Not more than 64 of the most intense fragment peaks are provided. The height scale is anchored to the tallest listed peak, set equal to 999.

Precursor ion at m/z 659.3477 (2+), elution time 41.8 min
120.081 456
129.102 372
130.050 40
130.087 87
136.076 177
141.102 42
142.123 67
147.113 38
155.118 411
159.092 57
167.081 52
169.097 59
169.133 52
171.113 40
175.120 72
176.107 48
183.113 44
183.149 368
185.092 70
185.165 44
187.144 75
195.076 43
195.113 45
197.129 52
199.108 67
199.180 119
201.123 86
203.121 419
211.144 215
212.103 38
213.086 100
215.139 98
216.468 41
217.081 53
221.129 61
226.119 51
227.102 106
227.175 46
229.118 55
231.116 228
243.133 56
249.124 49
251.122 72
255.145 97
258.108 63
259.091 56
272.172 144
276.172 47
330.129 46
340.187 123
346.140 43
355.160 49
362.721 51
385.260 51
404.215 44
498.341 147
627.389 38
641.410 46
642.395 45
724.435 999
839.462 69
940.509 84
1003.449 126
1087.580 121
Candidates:
#1 VMFTDPELLPR | 0.99
Theoretical neutral mass: 1316.6799 Da
Precursor mass error: +0.7 ppm
Cleavages seen: 9 of 10
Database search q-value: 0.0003
Order not fixed by the main ion series: V1-M2
Fragment assignments: 175.12 y1, 272.17 y2, 385.26 y3, 498.34 y4, 627.39 y5, 724.44 y6, 362.72 y6++, 839.46 y7, 940.51 y8, 1087.58 y9, 231.12 b2, 255.15 y2-NH3, 203.12 a2, 183.15 internal-LP-CO, 185.09 internal-DP-CO, 199.11 internal-PE-CO, 199.18 internal-LL-CO, 211.14 internal-LP, 213.09 internal-DP, 215.14 internal-EL-CO, 217.08 internal-TD, 221.13 internal-FT-CO, 227.10 internal-PE, 227.18 internal-LL, 243.13 internal-EL, 249.12 internal-FT, 340.19 internal-PEL, 120.08 F immonium

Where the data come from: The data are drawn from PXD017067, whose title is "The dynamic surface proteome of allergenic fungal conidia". Sample details: organism: Alternaria alternata; material: resting conidia. For digestion, trypsin was used. Spectra from Q Exactive.